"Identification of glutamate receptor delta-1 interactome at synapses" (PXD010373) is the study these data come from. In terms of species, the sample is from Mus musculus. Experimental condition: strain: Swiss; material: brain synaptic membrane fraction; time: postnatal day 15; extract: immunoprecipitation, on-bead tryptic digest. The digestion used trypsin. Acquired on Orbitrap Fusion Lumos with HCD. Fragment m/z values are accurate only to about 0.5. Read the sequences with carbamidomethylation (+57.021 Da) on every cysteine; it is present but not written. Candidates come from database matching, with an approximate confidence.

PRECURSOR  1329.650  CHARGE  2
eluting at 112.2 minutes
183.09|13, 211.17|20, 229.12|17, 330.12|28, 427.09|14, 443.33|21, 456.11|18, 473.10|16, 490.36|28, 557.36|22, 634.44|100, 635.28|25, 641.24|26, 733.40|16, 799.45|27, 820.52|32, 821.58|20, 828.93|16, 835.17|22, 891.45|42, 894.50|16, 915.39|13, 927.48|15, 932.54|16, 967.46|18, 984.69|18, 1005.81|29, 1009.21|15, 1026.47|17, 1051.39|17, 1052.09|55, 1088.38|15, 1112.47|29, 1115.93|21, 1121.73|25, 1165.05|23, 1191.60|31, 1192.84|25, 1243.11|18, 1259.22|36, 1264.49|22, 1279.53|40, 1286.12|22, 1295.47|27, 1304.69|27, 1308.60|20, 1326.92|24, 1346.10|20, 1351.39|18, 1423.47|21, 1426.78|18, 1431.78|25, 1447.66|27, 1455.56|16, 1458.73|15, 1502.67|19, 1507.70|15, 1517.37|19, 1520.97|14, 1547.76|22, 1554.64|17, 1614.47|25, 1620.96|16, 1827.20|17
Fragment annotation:
490.36,y4
634.44,y6
733.40,y7
820.52,y8
891.45,y9
1431.78,y14
1165.05,y22++
1279.53,y24++
330.12,b3
443.33,b4
557.36,b5
1112.47,b10
229.12,y2-NH3
894.50,b8-H2O
635.28,y6 isotope
821.58,y8 isotope
Matches: {"TDLLNPEEAEDQLADIASVGSPFAR": 0.90}
Intensity explained: 33%; Bonds covered: 11 of 24; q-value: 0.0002; Measured neutral mass: 2657.285 Da